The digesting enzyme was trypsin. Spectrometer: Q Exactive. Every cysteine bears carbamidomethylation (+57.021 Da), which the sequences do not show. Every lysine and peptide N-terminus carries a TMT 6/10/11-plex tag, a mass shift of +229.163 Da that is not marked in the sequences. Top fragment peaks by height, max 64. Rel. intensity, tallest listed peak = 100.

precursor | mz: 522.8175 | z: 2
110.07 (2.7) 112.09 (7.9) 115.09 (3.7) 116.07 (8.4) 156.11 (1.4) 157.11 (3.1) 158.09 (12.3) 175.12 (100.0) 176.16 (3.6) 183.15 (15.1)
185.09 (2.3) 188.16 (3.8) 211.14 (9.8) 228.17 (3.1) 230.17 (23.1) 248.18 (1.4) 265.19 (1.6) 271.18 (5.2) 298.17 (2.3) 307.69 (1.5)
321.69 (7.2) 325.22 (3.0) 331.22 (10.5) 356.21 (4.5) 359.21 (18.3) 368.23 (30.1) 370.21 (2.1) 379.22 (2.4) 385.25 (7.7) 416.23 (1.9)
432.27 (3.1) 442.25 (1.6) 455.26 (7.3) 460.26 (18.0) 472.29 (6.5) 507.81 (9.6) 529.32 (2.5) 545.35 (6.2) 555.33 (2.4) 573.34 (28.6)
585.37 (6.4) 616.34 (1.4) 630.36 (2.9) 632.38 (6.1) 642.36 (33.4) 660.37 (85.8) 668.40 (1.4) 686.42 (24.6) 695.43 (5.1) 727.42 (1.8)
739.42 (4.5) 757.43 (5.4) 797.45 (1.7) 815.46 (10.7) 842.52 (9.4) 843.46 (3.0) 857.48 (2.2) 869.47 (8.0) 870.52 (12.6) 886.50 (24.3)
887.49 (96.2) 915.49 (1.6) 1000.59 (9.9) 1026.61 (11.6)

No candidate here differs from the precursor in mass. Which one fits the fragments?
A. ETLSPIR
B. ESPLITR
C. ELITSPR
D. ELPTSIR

The answer is A. Matched b and y ions stand at 11 for A, 4 for B, 7 for C and 6 for D.

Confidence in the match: 0.99
Fragment matches: y_1 (175.12), y_3 (385.25), y_4 (472.29), y_5 (585.37), y_6 (686.42), b_1 (359.21), b_2 (460.26), b_3 (573.34), b_4 (660.37), b_5 (757.43), b_6 (870.52), y_1-H2O (157.11), y_1-NH3 (158.09), y_2-NH3 (271.18), y_3-NH3 (368.23), y_4-NH3 (455.26), y_6-H2O (668.40), b_2-H2O (442.25), b_3-H2O (555.33), b_4-H2O (642.36), b_5-H2O (739.42), a_1 (331.22), a_2 (432.27), a_3 (545.35), a_4 (632.38), a_6 (842.52), int. PI-CO (183.15), int. SP (185.09), int. PI (211.14), int. LSP (298.17), immonium R-NH3 (112.09), intact tag (230.17)